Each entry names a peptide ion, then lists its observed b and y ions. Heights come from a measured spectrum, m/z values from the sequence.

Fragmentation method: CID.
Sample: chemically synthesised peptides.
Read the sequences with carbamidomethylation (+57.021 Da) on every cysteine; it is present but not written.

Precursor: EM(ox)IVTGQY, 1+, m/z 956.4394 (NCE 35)
> 277.085:20 <b2>
> 310.140:30 <y2>
> 367.161:20 <y3>
> 390.169:110 <b3>
> 468.209:290 <y4>
> 489.238:310 <b4>
> 567.277:300 <y5>
> 590.285:190 <b5>
> 647.307:140 <b6>
> 680.361:180 <y6>
> 775.365:999 <b7>

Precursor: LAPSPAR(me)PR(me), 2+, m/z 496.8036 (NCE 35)
> 185.128:40 <b2>
> 189.135:20 <y1>
> 286.187:40 <y2>
> 312.701:80 <y5++>
> 356.217:10 <y6++>
> 404.743:999 <y7++>
> 440.262:130 <y8++>
> 456.304:10 <y3>
> 624.394:60 <y5>
> 707.420:20 <b7>
> 711.426:20 <y6>
> 804.473:10 <b8>
> 808.479:40 <y7>

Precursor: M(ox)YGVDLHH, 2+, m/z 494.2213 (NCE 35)
> 156.077:110 <y1>
> 293.136:30 <y2>
> 311.106:430 <b2>
> 339.172:30 <y6++>
> 368.127:170 <b3>
> 406.220:300 <y3>
> 416.687:50 <b7++>
> 467.196:300 <b4>
> 521.247:460 <y4>
> 582.223:190 <b5>
> 620.315:220 <y5>
> 677.337:999 <y6>
> 695.307:40 <b6>
> 832.366:190 <b7>
> 840.400:70 <y7>

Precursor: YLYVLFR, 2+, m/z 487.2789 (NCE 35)
> 175.119:50 <y1>
> 277.155:340 <b2>
> 322.187:90 <y2>
> 349.205:40 <y5++>
> 405.747:10 <y6++>
> 435.271:170 <y3>
> 440.218:100 <b3>
> 534.340:160 <y4>
> 539.286:80 <b4>
> 652.370:70 <b5>
> 697.403:999 <y5>
> 799.439:20 <b6>
> 810.487:30 <y6>

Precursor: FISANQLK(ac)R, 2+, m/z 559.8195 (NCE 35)
> 175.119:40 <y1>
> 261.160:210 <b2>
> 345.224:150 <y2>
> 348.192:70 <b3>
> 350.709:50 <y5++>
> 386.227:10 <y6++>
> 419.229:20 <b4>
> 429.743:280 <y7++>
> 458.309:160 <y3>
> 472.764:10 <b8++>
> 486.285:60 <y8++>
> 533.272:70 <b5>
> 586.367:110 <y4>
> 661.330:40 <b6>
> 700.410:230 <y5>
> 771.447:130 <y6>
> 774.414:40 <b7>
> 858.479:999 <y7>
> 944.520:60 <b8>
> 971.563:20 <y8>

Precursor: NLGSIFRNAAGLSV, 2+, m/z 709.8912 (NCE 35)
> 205.118:30 <y2>
> 228.134:20 <b2>
> 285.156:20 <b3>
> 318.202:20 <y3>
> 372.188:20 <b4>
> 375.224:40 <y4>
> 446.261:40 <y5>
> 467.759:80 <y9++>
> 485.272:40 <b5>
> 517.298:20 <y6>
> 522.783:40 <b10++>
> 551.294:170 <b11++>
> 567.817:10 <y11++>
> 596.328:100 <y12++>
> 607.836:999 <b12++>
> 631.341:40 <y7>
> 632.340:30 <b6>
> 651.352:450 <b13++>
> 652.870:50 <y13++>
> 787.442:50 <y8>
> 788.441:50 <b7>
> 902.484:30 <b8>
> 934.510:240 <y9>
> 973.521:110 <b9>
> 1044.558:230 <b10>
> 1047.595:20 <y10>
> 1101.580:120 <b11>
> 1134.627:30 <y11>
> 1191.648:50 <y12>
> 1214.664:170 <b12>

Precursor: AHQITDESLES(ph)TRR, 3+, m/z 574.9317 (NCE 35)
> 166.114:20 <y2++>
> 175.119:40 <y1>
> 209.103:999 <b2>
> 216.638:100 <y3++>
> 225.627:10 <b4++>
> 276.150:100 <b5++>
> 300.137:30 <y4++>
> 331.220:20 <y2>
> 333.664:10 <b6++>
> 337.162:420 <b3>
> 364.658:30 <y5++>
> 398.185:30 <b7++>
> 421.200:20 <y6++>
> 432.268:40 <y3>
> 441.701:30 <b8++>
> 450.246:150 <b4>
> 464.716:150 <y7++>
> 498.243:20 <b9++>
> 529.237:150 <y8++>
> 551.294:450 <b5>
> 562.765:40 <b10++>
> 586.751:10 <y9++>
> 599.266:60 <y4>
> 637.275:190 <y10++>
> 646.264:40 <b11++>
> 666.321:250 <b6>
> 693.817:460 <y11++>
> 696.788:10 <b12++>
> 728.309:60 <y5>
> 757.846:529 <y12++>
> 774.838:70 <b13++>
> 795.363:90 <b7>
> 826.375:20 <y13++>
> 841.393:20 <y6>
> 882.395:50 <b8>
> 928.425:20 <y7>
> 995.479:10 <b9>
> 1124.522:20 <b10>
> 1291.520:10 <b11>

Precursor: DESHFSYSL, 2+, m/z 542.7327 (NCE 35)
> 219.134:360 <y2>
> 235.088:10 <b4++>
> 245.077:110 <b2>
> 308.622:20 <b5++>
> 332.109:40 <b3>
> 352.138:10 <b6++>
> 377.182:20 <y6++>
> 382.197:130 <y3>
> 420.698:120 <y7++>
> 433.669:70 <b7++>
> 469.229:360 <y4>
> 477.185:999 <b8++>
> 485.219:679 <y8++>
> 616.298:100 <y5>
> 703.268:180 <b6>
> 753.357:20 <y6>
> 840.389:150 <y7>
> 866.332:639 <b7>
> 953.364:589 <b8>

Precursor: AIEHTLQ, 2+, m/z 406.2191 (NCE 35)
> 147.076:431 <y1>
> 185.128:216 <b2>
> 260.160:34 <y2>
> 314.171:159 <b3>
> 333.184:68 <b6++>
> 361.208:45 <y3>
> 370.701:79 <y6++>
> 451.230:57 <b4>
> 498.267:68 <y4>
> 552.278:45 <b5>
> 627.310:738 <y5>
> 665.362:999 <b6>

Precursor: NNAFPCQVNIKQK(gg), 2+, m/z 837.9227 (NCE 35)
> 261.156:40 <y1>
> 300.130:230 <b3>
> 389.214:30 <y2>
> 447.199:120 <b4>
> 486.285:10 <y7++>
> 517.309:220 <y3>
> 544.251:20 <b5>
> 614.827:280 <y9++>
> 630.393:60 <y4>
> 688.361:220 <y10++>
> 704.282:30 <b6>
> 723.880:100 <y11++>
> 744.436:190 <y5>
> 780.901:200 <y12++>
> 843.505:20 <y6>
> 931.409:30 <b8>
> 971.563:30 <y7>
> 1045.452:20 <b9>
> 1131.594:20 <y8>
> 1158.536:90 <b10>
> 1228.647:999 <y9>
> 1286.631:40 <b11>
> 1375.715:130 <y10>
> 1414.690:50 <b12>
> 1446.752:20 <y11>

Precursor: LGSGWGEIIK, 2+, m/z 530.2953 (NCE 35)
> 171.113:143 <b2>
> 258.145:133 <b3>
> 260.197:184 <y2>
> 280.176:20 <y5++>
> 315.166:92 <b4>
> 373.281:999 <y3>
> 401.727:82 <y7++>
> 445.243:469 <y8++>
> 473.753:408 <y9++>
> 501.246:265 <b5>
> 502.324:785 <y4>
> 558.267:31 <b6>
> 559.345:948 <y5>
> 687.310:61 <b7>
> 745.424:316 <y6>
> 800.394:82 <b8>
> 802.446:357 <y7>
> 889.478:560 <y8>
> 913.478:235 <b9>
> 946.499:285 <y9>

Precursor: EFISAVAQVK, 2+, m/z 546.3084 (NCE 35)
> 246.181:130 <y2>
> 277.118:140 <b2>
> 351.711:20 <y7++>
> 374.240:200 <y3>
> 390.202:90 <b3>
> 408.253:150 <y8++>
> 445.277:999 <y4>
> 477.234:30 <b4>
> 481.787:20 <y9++>
> 615.382:280 <y6>
> 647.340:80 <b6>
> 702.414:739 <y7>
> 718.377:70 <b7>
> 815.499:190 <y8>
> 846.436:20 <b8>
> 945.504:30 <b9>